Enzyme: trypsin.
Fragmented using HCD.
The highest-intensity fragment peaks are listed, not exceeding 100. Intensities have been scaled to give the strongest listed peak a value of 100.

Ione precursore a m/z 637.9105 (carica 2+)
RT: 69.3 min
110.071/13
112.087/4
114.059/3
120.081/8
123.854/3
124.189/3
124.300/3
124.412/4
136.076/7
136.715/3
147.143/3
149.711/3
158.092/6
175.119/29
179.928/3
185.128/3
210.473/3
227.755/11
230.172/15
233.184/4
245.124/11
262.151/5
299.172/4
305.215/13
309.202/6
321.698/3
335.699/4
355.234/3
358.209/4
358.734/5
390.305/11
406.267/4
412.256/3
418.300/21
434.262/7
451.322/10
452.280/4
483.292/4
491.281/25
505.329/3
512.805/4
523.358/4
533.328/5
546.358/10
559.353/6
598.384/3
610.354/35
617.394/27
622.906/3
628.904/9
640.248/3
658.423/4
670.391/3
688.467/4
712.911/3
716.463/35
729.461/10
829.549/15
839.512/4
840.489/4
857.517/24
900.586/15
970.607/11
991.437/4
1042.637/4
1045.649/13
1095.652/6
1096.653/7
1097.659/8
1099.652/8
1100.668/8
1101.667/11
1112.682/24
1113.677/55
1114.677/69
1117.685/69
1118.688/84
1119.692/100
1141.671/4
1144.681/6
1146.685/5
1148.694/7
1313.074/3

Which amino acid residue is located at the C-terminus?
R, that is, arginine.

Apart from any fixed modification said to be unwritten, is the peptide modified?
Yes. Reportable: a TMTpro tag on the N-terminus.

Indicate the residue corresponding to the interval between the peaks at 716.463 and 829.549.
The match is leucine or isoleucine (L/I): gap 113.086, residue mass 113.084.

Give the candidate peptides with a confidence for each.
(+304.21)-IQAVLALSR
Conf.: near certain

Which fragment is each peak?
716.463 (b4); 175.119 (y1); 617.394 (b3); 857.517 (y8); 418.300 (b1); 829.549 (b5); 900.586 (b6); 305.215 (cleaved tag); 390.305 (a1); 245.124 (y2-NH3); 729.461 (y7); 546.358 (b2); 628.904 (prec-H2O(2+)); 158.092 (y1-NH3); 559.353 (y5); 262.151 (y2); 299.172 (internal-QAV); 658.423 (y6); 839.512 (y8-H2O); 840.489 (y8-NH3); 358.209 (y3-NH3); 688.467 (a4); 112.087 (R-NH3 immonium); 412.256 (internal-QAVL); 355.234 (internal-AVLA)

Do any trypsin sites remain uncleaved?
None were missed.

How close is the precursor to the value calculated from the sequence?
m/z calculated: 637.9094. Resulting error: +1.7 ppm.

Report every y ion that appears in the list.
y1, y2, y5, y6, y7 and y8.

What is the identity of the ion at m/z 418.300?
The peak at m/z 418.300 is the ion b1, which here means the first residue (I), charge 1+.